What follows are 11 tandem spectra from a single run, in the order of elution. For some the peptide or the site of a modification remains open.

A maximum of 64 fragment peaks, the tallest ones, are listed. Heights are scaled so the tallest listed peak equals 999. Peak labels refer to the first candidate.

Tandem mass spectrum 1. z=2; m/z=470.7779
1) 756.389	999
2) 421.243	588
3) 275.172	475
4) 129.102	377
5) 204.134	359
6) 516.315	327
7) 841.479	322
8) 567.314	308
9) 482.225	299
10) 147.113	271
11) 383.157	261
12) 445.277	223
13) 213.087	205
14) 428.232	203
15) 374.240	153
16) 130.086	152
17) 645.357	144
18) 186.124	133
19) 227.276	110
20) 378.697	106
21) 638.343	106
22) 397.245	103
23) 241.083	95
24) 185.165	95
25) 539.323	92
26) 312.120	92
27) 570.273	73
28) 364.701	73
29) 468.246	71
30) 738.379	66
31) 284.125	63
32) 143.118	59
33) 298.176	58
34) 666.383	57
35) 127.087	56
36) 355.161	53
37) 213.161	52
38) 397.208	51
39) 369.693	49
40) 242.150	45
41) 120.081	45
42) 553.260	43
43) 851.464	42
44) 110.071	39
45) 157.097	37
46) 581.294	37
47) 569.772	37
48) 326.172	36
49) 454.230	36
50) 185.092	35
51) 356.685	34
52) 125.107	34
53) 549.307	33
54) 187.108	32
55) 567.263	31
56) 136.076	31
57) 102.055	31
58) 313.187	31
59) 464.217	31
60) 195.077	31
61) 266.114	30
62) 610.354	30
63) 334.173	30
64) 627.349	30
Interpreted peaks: 147.113 (y1) | 204.134 (y2) | 275.172 (y3) | 374.240 (y4) | 445.277 (y5) | 516.315 (y6) | 645.357 (y7) | 364.701 (y8(2+)) | 841.479 (y9) | 421.243 (y9(2+)) | 213.161 (b2) | 567.314 (b6) | 666.383 (b7) | 129.102 (y1-H2O) | 130.086 (y1-NH3) | 186.124 (y2-H2O) | 187.108 (y2-NH3) | 627.349 (y7-H2O) | 549.307 (b6-H2O) | 185.165 (a2) | 539.323 (a6) | 185.092 (internal-T(-18.01)E-CO) | 195.077 (internal-T(-18.01)E-H2O) | 213.087 (internal-T(-18.01)E) | 242.150 (internal-AAV) | 266.114 (internal-T(-18.01)EA-H2O) | 284.125 (internal-T(-18.01)EA) | 313.187 (internal-AAVA) | 326.172 (internal-LT(-18.01)E) | 355.161 (internal-T(-18.01)EAA) | 397.208 (internal-LT(-18.01)EA) | 102.055 (imm E)
Best candidate: VLT(-18.01)EAAVAGK
Assignment confidence: probable
Molecular formula: C42H73N11O13
Explained intensity: 59%
Bonds covered: 9 of 9

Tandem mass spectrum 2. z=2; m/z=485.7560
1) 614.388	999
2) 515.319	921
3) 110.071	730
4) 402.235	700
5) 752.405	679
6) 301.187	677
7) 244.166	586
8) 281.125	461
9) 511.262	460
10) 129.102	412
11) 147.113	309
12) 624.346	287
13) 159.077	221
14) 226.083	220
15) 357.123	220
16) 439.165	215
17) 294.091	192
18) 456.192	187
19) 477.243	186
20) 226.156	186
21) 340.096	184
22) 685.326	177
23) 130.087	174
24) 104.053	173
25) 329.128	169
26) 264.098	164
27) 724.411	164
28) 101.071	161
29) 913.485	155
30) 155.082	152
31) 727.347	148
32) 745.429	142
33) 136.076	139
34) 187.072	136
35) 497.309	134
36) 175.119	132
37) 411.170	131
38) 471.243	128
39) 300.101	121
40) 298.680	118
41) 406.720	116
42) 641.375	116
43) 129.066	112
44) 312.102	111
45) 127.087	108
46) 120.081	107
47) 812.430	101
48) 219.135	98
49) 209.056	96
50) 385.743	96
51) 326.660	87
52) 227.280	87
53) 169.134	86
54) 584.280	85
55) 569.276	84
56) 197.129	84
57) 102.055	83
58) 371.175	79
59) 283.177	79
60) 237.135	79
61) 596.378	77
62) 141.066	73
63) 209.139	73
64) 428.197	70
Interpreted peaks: 147.113 (y1) | 244.166 (y2) | 301.187 (y3) | 402.235 (y4) | 515.319 (y5) | 614.388 (y6) | 745.429 (y7) | 913.485 (y9) | 226.083 (b3) | 357.123 (b4) | 456.192 (b5) | 569.276 (b6) | 727.347 (b8) | 129.102 (y1-H2O) | 130.087 (y1-NH3) | 226.156 (y2-H2O) | 283.177 (y3-H2O) | 497.309 (y5-H2O) | 596.378 (y6-H2O) | 141.066 (a2) | 329.128 (a4) | 428.197 (a5) | 477.243 (p-NH3(2+)) | 127.087 (internal-GP-CO) | 155.082 (internal-GP) | 159.077 (internal-TG) | 300.101 (internal-E(-18.01)GM) | 104.053 (imm M)
Best candidate: GE(-18.01)GMVLTGPK
Assignment confidence: possible

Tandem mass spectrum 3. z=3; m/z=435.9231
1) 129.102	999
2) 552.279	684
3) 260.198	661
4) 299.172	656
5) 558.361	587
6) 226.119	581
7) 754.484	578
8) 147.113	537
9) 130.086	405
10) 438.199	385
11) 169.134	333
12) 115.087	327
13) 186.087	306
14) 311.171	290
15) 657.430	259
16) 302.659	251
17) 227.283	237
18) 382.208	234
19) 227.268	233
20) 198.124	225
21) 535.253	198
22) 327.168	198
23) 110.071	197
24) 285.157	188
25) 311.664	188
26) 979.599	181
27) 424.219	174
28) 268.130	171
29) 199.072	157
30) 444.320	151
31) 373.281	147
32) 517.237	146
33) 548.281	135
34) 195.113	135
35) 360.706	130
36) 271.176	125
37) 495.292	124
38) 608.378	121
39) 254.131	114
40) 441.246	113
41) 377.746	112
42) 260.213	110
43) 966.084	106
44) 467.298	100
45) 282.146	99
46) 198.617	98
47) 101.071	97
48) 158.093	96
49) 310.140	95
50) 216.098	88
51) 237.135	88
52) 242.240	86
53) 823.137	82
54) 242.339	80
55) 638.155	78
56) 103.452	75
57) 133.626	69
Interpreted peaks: 147.113 (y1) | 260.198 (y2) | 373.281 (y3) | 444.320 (y4) | 558.361 (y5) | 657.430 (y6) | 754.484 (y7) | 377.746 (y7(2+)) | 979.599 (y9) | 199.072 (b2) | 327.168 (b3) | 424.219 (b4) | 552.279 (b5) | 129.102 (y1-H2O) | 130.086 (y1-NH3) | 310.140 (b3-NH3) | 535.253 (b5-NH3) | 268.130 (b5-NH3(2+)) | 299.172 (a3) | 158.093 (internal-NA-CO) | 186.087 (internal-NA) | 198.124 (internal-PQ-CO) | 226.119 (internal-PQ) | 285.157 (internal-VNA) | 311.171 (internal-PVN) | 382.208 (internal-PVNA) | 495.292 (internal-PVNAL) | 608.378 (internal-PVNALL) | 101.071 (imm Q)
Best candidate: T(-18.01)DKPQPVNALLK
Assignment confidence: possible
Alternative assignments: TD(-18.01)KPQPVNALLK (possible)
These differ only in where the modification sits.

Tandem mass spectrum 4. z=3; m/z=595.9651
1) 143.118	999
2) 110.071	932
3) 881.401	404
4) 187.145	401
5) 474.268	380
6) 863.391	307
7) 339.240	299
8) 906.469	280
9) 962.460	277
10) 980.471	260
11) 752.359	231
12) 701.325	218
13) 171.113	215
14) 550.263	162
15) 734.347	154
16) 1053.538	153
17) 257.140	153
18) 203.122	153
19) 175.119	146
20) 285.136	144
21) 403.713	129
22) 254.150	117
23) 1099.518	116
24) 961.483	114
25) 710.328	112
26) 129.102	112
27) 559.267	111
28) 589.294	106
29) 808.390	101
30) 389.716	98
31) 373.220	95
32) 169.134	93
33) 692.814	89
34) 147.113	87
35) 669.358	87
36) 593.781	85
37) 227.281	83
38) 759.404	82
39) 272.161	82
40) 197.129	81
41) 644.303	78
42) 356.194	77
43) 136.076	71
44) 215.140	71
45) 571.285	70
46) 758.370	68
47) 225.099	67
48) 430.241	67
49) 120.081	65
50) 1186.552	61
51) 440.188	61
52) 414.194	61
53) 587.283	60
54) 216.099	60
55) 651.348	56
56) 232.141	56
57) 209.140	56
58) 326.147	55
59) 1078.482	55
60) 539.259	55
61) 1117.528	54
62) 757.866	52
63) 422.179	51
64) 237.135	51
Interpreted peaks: 175.119 (y1) | 373.220 (y3) | 474.268 (y4) | 589.294 (y5) | 752.359 (y6) | 881.401 (y7) | 980.471 (y8) | 1117.528 (y9) | 559.267 (y9(2+)) | 1186.552 (y10) | 593.781 (y10(2+)) | 644.303 (y11(2+)) | 701.325 (y12(2+)) | 757.866 (y13(2+)) | 808.390 (y14(2+)) | 539.259 (y14(3+)) | 171.113 (b2) | 272.161 (b3) | 669.358 (b7) | 403.713 (b8(2+)) | 356.194 (y3-NH3) | 571.285 (y5-H2O) | 734.347 (y6-H2O) | 863.391 (y7-H2O) | 962.460 (y8-H2O) | 1099.518 (y9-H2O) | 550.263 (y9-H2O(2+)) | 692.814 (y12-NH3(2+)) | 254.150 (b3-H2O) | 651.348 (b7-H2O) | 143.118 (a2) | 187.145 (internal-IT-CO) | 197.129 (internal-IT-H2O) | 209.140 (internal-HV-CO) | 215.140 (internal-IT) | 216.099 (internal-NT) | 237.135 (internal-HV) | 422.179 (internal-NTS(-18.01)H) | 110.071 (imm H) | 136.076 (imm Y) | 758.370 (y13(2+) iso1)
Best candidate: GITINTS(-18.01)HVEYDTPTR
Assignment confidence: likely

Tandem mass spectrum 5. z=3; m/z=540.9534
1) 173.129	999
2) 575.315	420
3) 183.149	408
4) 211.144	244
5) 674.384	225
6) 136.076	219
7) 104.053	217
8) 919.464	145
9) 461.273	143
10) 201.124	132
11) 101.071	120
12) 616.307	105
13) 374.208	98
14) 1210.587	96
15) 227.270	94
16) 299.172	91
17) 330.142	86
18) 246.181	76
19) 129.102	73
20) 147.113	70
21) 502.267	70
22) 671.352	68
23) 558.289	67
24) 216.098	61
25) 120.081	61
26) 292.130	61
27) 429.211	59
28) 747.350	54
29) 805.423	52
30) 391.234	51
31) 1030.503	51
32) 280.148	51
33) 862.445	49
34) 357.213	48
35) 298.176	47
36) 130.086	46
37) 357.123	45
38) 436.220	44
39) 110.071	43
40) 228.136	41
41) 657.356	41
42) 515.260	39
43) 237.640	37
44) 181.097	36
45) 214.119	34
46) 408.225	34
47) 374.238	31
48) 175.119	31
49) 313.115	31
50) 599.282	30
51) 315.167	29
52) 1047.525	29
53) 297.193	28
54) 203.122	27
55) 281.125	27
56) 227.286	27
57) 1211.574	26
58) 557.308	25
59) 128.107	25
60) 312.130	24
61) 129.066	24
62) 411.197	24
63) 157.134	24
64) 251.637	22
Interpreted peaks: 147.113 (y1) | 246.181 (y2) | 374.238 (y3) | 461.273 (y4) | 575.315 (y5) | 674.384 (y6) | 805.423 (y7) | 862.445 (y8) | 919.464 (y9) | 1047.525 (y10) | 1210.587 (y11) | 201.124 (b2) | 298.176 (b3) | 129.102 (y1-H2O) | 130.086 (y1-NH3) | 357.213 (y3-NH3) | 557.308 (y5-H2O) | 558.289 (y5-NH3) | 657.356 (y6-NH3) | 1030.503 (y10-NH3) | 515.260 (y10-H2O(2+)) | 173.129 (a2) | 183.149 (internal-LP-CO) | 211.144 (internal-LP) | 214.119 (internal-VN) | 216.098 (internal-SQ) | 228.136 (internal-QV) | 292.130 (internal-YQ) | 312.130 (internal-NSQ-H2O) | 315.167 (internal-SQV) | 330.142 (internal-NSQ) | 374.208 (internal-PIY) | 429.211 (internal-VNSQ) | 502.267 (internal-PIYQ) | 616.307 (internal-PIYQGG) | 101.071 (imm Q) | 104.053 (imm M) | 136.076 (imm Y)
Best candidate: SLPIYQGGMVNSQVK
Assignment confidence: possible
Alternative assignments: SLPLYQGGMVNSQVK (possible)
The I/L forms fit the peaks equally well.

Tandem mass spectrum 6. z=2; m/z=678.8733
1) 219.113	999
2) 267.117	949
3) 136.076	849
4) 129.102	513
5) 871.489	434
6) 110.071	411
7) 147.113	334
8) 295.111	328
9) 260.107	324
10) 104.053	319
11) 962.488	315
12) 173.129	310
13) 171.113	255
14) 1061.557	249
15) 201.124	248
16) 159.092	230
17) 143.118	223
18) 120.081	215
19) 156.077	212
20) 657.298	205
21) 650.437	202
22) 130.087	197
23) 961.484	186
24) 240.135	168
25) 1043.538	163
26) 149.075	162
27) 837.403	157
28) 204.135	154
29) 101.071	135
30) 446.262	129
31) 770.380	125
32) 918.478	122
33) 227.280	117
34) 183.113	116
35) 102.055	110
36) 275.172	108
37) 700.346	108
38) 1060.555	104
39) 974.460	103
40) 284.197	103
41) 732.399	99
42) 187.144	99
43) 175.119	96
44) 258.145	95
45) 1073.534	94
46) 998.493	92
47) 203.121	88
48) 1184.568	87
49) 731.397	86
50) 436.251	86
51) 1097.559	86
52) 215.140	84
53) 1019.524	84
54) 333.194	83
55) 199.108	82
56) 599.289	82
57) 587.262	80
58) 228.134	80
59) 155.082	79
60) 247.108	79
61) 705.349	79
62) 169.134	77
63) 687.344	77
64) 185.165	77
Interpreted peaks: 147.113 (y1) | 333.194 (y2) | 700.346 (y5) | 837.403 (y6) | 974.460 (y7) | 1073.534 (y8) | 171.113 (b2) | 284.197 (b3) | 129.102 (y1-H2O) | 130.087 (y1-NH3) | 143.118 (a2) | 110.071 (imm H) | 120.081 (imm F) | 136.076 (imm Y) | 159.092 (imm W)
Best candidate: AVIVHHGYFWK
Assignment confidence: probable
Molecular formula: C68H93N17O13
Explained intensity: 30%
Bonds covered: 7 of 10
Cleavage: one end was not made by the enzyme

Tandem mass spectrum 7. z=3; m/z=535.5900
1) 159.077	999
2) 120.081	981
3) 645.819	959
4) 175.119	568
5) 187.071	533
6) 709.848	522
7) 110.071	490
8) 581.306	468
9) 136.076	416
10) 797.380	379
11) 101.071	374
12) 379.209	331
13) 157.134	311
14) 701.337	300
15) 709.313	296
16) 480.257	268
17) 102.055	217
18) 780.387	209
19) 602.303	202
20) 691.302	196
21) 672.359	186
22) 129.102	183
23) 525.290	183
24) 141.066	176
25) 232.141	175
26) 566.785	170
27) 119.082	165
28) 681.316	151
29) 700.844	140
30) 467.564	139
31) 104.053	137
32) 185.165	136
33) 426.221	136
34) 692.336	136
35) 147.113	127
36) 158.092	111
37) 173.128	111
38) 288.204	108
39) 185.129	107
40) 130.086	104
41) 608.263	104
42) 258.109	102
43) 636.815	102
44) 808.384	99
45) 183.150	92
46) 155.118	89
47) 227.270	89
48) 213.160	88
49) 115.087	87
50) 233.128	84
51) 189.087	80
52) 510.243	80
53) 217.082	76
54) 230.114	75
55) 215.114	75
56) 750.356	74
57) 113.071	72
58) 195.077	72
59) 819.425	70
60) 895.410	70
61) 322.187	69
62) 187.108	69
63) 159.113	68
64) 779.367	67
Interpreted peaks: nothing assigned
Best candidate: no peptide assigned

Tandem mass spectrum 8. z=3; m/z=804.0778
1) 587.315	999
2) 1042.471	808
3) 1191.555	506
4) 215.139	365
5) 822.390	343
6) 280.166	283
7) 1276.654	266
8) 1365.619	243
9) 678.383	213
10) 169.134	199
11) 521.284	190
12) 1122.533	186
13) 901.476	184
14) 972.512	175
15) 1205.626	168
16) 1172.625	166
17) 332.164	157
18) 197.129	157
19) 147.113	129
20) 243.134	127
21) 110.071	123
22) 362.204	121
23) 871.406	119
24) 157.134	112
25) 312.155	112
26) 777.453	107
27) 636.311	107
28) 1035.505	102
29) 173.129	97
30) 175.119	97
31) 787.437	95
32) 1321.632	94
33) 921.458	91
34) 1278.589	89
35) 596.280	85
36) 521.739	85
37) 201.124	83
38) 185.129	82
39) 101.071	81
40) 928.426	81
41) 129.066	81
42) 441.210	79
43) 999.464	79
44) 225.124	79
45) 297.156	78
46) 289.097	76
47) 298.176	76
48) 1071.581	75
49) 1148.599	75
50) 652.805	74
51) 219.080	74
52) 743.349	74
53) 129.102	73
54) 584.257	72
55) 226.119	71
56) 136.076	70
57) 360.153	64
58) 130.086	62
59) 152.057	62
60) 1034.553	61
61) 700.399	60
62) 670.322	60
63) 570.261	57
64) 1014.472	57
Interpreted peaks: 147.113 (y1) | 362.204 (y4) | 587.315 (y6) | 700.399 (y7) | 787.437 (y8) | 901.476 (y9) | 972.512 (y10) | 1071.581 (y11) | 1172.625 (y12) | 360.153 (b3) | 596.280 (b5) | 743.349 (b6) | 871.406 (b7) | 928.426 (b8) | 1042.471 (b9) | 521.739 (b9(2+)) | 570.261 (b10(2+)) | 670.322 (b12(2+)) | 129.102 (y1-H2O) | 130.086 (y1-NH3) | 441.210 (b4-H2O) | 1321.632 (b12-H2O) | 1014.472 (a9) | 280.166 (internal-PVT-H2O) | 297.156 (internal-PQA) | 298.176 (internal-PVT) | 101.071 (imm Q) | 110.071 (imm H)
Best candidate: (+43.01)-SQTVHFQGNPVTVANSIPQAGSK
Assignment confidence: likely

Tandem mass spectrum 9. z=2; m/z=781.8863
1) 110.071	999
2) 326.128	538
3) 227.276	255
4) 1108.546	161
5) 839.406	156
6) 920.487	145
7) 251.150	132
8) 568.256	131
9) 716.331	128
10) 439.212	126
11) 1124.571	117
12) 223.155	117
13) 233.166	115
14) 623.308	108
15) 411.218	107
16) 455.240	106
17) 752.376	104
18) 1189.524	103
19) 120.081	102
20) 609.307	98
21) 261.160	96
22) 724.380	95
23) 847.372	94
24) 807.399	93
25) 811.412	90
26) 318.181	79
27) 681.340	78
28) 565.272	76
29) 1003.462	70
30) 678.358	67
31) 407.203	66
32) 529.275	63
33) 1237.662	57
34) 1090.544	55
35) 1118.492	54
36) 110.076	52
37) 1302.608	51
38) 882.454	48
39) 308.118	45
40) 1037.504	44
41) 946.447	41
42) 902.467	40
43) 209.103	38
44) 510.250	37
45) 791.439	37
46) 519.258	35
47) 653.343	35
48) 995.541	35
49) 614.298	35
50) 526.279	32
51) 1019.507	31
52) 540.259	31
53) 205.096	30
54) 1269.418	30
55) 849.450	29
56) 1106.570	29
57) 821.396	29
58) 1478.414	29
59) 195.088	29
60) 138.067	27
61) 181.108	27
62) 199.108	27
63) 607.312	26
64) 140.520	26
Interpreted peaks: 205.096 (y1) | 318.181 (y2) | 455.240 (y3) | 526.279 (y4) | 724.380 (y6) | 811.412 (y7) | 882.454 (y8) | 995.541 (y9) | 1124.571 (y10) | 1237.662 (y11) | 326.128 (b3) | 439.212 (b4) | 568.256 (b5) | 681.340 (b6) | 752.376 (b7) | 839.406 (b8) | 1037.504 (b10) | 519.258 (b10(2+)) | 1108.546 (b11) | 623.308 (b12(2+)) | 609.307 (y5-H2O) | 1106.570 (y10-H2O) | 308.118 (b3-H2O) | 821.396 (b8-H2O) | 1019.507 (b10-H2O) | 510.250 (b10-H2O(2+)) | 1090.544 (b11-H2O) | 614.298 (b12-H2O(2+)) | 411.218 (a4) | 540.259 (a5) | 653.343 (a6) | 181.108 (internal-AH-CO) | 195.088 (internal-GH) | 199.108 (internal-PT) | 209.103 (internal-AH) | 223.155 (internal-HI-CO) | 251.150 (internal-HI) | 407.203 (internal-PTAH) | 110.071 (imm H)
Best candidate: MGHIELASPTAHIW
Assignment confidence: probable
Molecular formula: C71H107N19O19S
Explained intensity: 69%
Bonds covered: 10 of 13
Cleavage: one end was not made by the enzyme

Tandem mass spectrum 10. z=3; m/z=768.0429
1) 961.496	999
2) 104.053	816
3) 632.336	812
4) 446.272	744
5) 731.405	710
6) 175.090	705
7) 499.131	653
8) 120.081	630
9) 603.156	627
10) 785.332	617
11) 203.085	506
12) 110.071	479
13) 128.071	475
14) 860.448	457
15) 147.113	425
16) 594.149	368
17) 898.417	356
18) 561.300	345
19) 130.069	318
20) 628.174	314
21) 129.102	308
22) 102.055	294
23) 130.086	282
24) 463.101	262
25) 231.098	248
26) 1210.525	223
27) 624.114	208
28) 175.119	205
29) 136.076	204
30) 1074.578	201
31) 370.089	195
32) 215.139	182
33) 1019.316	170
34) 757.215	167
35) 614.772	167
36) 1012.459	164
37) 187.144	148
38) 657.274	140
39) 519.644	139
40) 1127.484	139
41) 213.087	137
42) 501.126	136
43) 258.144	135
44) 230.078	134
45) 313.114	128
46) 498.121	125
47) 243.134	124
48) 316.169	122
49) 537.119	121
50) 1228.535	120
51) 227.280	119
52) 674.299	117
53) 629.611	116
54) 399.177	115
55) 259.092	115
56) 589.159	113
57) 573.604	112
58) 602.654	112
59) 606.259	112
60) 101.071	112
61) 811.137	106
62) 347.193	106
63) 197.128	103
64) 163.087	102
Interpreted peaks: 175.119 (y1) | 446.272 (y4) | 561.300 (y5) | 632.336 (y6) | 731.405 (y7) | 860.448 (y8) | 961.496 (y9) | 1074.578 (y10) | 399.177 (b3) | 657.274 (b6) | 785.332 (b7) | 898.417 (b8) | 1012.459 (b9) | 1127.484 (b10) | 1228.535 (b11) | 614.772 (b11(2+)) | 1210.525 (b11-H2O) | 606.259 (b11-NH3(2+)) | 163.087 (a1) | 187.144 (internal-TL-CO) | 197.128 (internal-TL-H2O) | 213.087 (internal-TE-H2O) | 215.139 (internal-TL) | 230.078 (internal-ND) | 231.098 (internal-TE) | 101.071 (imm Q) | 102.055 (imm E) | 110.071 (imm H) | 120.081 (imm F)
Best candidate: (+43.01)-FAHSNGQLNDTLTEVADGTLR
Assignment confidence: unlikely

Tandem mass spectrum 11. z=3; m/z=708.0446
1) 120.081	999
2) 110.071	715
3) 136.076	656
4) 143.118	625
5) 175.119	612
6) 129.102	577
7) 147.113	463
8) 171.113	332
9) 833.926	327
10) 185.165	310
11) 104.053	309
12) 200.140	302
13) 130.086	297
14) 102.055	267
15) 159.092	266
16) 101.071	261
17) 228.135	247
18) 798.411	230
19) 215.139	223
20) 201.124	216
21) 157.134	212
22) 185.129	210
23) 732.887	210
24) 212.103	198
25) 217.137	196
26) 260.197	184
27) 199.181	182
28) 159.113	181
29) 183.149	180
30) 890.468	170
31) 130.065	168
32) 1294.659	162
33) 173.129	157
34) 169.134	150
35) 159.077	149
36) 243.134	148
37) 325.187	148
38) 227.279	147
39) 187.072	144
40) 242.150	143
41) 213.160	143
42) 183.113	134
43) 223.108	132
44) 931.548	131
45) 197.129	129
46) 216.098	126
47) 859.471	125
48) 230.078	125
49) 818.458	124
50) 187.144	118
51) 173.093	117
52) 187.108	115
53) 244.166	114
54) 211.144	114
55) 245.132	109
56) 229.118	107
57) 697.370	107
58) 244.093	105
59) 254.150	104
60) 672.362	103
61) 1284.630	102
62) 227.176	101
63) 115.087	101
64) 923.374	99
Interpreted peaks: 175.119 (y1) | 818.458 (y7) | 931.548 (y8) | 1294.659 (y11) | 697.370 (y12(2+)) | 732.887 (y13(2+)) | 798.411 (y14(2+)) | 833.926 (y15(2+)) | 890.468 (y16(2+)) | 171.113 (b2) | 254.150 (b3-H2O) | 325.187 (b4-H2O) | 143.118 (a2) | 244.166 (a3) | 102.055 (imm E) | 104.053 (imm M) | 110.071 (imm H)
Best candidate: LGTALAMAVD(-18.01)HEINMVSLVR
Assignment confidence: possible
Alternative assignments: LGTALAMAVDHE(-18.01)INMVSLVR (unlikely)
These differ only in where the modification sits.

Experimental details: Digestion was done with trypsin. The data were collected using HCD fragmentation.